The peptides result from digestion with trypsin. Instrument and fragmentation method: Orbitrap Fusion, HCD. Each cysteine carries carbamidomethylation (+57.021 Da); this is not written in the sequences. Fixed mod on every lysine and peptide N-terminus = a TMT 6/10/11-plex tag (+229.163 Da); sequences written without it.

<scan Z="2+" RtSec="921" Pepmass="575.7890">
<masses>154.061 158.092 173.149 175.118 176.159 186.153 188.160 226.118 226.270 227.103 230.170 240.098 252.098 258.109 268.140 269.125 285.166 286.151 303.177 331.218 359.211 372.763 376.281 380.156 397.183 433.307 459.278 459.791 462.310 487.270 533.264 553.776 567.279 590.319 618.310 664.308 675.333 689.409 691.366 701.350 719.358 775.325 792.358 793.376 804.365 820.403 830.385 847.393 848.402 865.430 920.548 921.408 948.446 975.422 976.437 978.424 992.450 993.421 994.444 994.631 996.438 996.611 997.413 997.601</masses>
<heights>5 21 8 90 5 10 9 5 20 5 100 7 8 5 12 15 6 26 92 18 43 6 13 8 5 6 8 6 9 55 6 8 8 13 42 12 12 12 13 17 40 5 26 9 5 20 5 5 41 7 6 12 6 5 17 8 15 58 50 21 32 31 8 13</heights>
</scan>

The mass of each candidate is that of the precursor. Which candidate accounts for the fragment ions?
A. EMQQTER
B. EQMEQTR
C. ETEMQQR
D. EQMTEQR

(D)

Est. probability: 0.99
Ion assignments:
y1 175.118
y2 303.177
y4 533.264
y5 664.308
y6 792.358
b1 359.211
b2 487.270
b3 618.310
b4 719.358
b5 848.402
y1-NH3 158.092
y2-H2O 285.166
y2-NH3 286.151
b4-H2O 701.350
b5-H2O 830.385
a1 331.218
a2 459.278
a3 590.319
a4 691.366
a5 820.403
prec-NH3++ 567.279
EQ-H2O internal 240.098
EQ internal 258.109
intact tag 230.170